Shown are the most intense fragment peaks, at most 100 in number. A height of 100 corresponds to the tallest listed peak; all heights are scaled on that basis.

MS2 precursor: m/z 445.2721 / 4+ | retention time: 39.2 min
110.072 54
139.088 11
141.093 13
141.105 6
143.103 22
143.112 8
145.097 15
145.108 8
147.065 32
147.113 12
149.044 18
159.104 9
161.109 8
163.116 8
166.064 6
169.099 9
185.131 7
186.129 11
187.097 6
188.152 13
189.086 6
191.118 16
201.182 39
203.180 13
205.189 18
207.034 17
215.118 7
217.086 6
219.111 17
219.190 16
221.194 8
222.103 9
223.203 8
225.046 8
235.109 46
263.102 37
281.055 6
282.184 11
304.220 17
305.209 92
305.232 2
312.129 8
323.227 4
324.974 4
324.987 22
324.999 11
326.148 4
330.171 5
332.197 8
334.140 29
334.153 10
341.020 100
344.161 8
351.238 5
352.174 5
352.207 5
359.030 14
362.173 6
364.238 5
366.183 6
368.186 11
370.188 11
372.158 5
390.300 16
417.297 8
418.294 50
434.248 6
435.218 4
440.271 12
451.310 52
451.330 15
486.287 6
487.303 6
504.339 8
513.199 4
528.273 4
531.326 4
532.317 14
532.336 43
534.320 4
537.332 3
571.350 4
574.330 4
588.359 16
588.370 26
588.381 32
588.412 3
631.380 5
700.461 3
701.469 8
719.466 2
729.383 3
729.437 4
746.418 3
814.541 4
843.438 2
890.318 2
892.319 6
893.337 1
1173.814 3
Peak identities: 451.310 -> y1, 588.381 -> y2, 701.469 -> y3, 351.238 -> y3++, 814.541 -> y4, 418.294 -> b1, 532.336 -> b2, 571.350 -> y2-NH3, 390.300 -> a1, 504.339 -> a2, 332.197 -> FAL internal, 334.140 -> DFA internal, 110.072 -> Imm-H, 305.209 -> intact tag
Top hit: [iTRAQ8plex]-LNVDFALIHK[iTRAQ8plex]
How sure: very strong, 99%
Mods: an iTRAQ 8-plex tag on the N-terminus and an iTRAQ 8-plex tag on K10
Molecular formula: C69[13C]14H136N20[15N]2O20
Calculated monoisotopic mass: 1777.0712 Da
Precursor error: -6.7 ppm
Cleavages seen: 6 of 9
Protein's organism: Felis catus
Measured neutral mass: 1777.059 Da

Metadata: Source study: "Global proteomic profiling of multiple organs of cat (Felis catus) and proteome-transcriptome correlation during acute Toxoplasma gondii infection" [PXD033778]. The sample material stems from Felis catus. Sample details: time: 7 days post-infection. The proteins were cleaved with trypsin. Analysis was carried out on TripleTOF 5600.